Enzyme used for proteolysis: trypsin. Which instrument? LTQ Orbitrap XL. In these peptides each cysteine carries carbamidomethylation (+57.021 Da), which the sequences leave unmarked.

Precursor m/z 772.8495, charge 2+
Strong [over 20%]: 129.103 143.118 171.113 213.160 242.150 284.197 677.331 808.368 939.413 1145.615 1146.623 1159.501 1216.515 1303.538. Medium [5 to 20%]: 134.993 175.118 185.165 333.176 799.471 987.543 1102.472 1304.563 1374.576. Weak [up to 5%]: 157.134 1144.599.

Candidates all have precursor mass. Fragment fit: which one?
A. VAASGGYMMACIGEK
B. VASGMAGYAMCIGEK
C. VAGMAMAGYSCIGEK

The peptide is VAASGGYMMACIGEK (A). In terms of matched b and y ions, the counts are 11 for A, 5 for B and 4 for C.

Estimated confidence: confident, 99%
Peak identities: y3 +GEK at 333.18; y6 +ACI at 677.33; y7 +M at 808.37; y9 +YM at 1102.47; y10 +G at 1159.50; y11 +G at 1216.52; y12 +S at 1303.54; y13 +A at 1374.58; b2 +VA at 171.11; b3 +A at 242.15; b10 at 939.41; y1-H2O at 129.10; a2 at 143.12